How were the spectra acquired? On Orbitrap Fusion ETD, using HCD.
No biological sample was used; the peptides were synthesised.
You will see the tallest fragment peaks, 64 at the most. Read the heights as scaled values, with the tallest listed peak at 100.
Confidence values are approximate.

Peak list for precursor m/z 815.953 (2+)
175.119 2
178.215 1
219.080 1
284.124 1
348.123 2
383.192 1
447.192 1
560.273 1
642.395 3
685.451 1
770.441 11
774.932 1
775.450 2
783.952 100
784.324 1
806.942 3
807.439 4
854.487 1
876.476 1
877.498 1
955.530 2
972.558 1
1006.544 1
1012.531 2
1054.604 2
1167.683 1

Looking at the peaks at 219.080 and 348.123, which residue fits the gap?
The spacing comes out at 129.043. That corresponds to glutamate (E), residue mass 129.043.

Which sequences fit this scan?
M[Oxidation]AEVLVTGEQLRLR
Confidence: 99%

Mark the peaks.
y1	175.119
y5	685.451
y8	972.558
y11^2	642.395
b2	219.080
b3	348.123
b4	447.192
b5	560.273
y7-NH3	854.487
y8-NH3	955.530
y9-NH3	1054.604
y10-NH3	1167.683
b3-CH4SO	284.124
b4-CH4SO	383.192
parent-CH4SO^2	783.952
parent-H2O^2	806.942
parent-NH3^2	807.439

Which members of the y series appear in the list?
y1, y5, y8 and y11.

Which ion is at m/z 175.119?
Ion: y1. m/z: 175.119. Corresponds to the last residue (R), charge 1+.

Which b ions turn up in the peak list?
b2, b3, b4 and b5.